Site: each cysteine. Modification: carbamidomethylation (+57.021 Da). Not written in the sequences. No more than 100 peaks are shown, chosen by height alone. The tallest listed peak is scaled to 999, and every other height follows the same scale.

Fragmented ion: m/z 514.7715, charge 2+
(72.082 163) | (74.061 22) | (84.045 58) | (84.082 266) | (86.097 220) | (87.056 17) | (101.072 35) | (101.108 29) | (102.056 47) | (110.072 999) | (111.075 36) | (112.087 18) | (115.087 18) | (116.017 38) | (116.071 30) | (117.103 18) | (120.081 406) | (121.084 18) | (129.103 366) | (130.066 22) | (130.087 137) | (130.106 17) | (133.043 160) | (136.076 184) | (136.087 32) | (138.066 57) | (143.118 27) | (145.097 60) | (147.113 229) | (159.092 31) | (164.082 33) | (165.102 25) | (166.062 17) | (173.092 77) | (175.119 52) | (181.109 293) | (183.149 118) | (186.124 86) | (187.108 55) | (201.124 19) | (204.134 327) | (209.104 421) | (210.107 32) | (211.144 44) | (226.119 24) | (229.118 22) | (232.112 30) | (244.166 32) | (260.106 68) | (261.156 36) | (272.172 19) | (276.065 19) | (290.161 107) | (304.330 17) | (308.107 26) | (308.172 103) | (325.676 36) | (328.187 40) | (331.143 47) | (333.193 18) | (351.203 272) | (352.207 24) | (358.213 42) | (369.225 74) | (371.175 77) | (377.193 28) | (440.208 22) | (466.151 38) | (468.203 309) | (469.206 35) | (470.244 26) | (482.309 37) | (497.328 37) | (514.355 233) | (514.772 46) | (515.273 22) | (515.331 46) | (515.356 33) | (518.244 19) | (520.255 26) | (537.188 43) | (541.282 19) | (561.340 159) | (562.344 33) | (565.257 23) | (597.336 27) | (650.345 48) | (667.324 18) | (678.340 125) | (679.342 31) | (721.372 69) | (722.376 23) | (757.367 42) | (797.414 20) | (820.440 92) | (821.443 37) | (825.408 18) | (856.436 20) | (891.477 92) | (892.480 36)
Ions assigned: y1+ +K = 147.113; y2+ +G = 204.134; y3+ +F = 351.203; y5+ +PI = 561.340; y6+ +C = 721.372; y7+ +V = 820.440; y8+ +A = 891.477; b2+ +HA = 209.104; b3+ +V = 308.172; b4+ +C = 468.203; b5+ +P = 565.257; b6+ +I = 678.340; b7+ +F = 825.408; y1-H2O+ = 129.103; y1-NH3+ = 130.087; y2-H2O+ = 186.124; y2-NH3+ = 187.108; y3-H2O+ = 333.193; b3-H2O+ = 290.161; a2+ = 181.109; a4+ = 440.208; a6+ = 650.345; a7+ = 797.414; prec++ = 514.772; int. PI-CO = 183.149; int. PI = 211.144; int. VC-CO = 232.112; int. VC = 260.106; int. AVC = 331.143; int. PIF = 358.213; int. CPI = 371.175; int. VCPI = 470.244; int. CPIF = 518.244; imm. V = 72.082; imm. K-NH3 = 84.082; imm. L/I = 86.097; imm. K = 101.108; imm. H = 110.072; imm. F = 120.081; imm. C(cam) = 133.043; imm. H isotope = 111.075; imm. F isotope = 121.084; y1-H2O+ isotope = 130.106; b2+ isotope = 210.107; y3+ isotope = 352.207; b4+ isotope = 469.206; prec++ isotope = 515.273; y5+ isotope = 562.344; b6+ isotope = 679.342; y6+ isotope = 722.376; y7+ isotope = 821.443; y8+ isotope = 892.480
First choice: HAVCPIFGK (99%)
PTMs: only the fixed ones
Bonds covered: 8 of 8
Stretches of unproven order: none

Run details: Cleaved with trypsin. The data come from Q Exactive.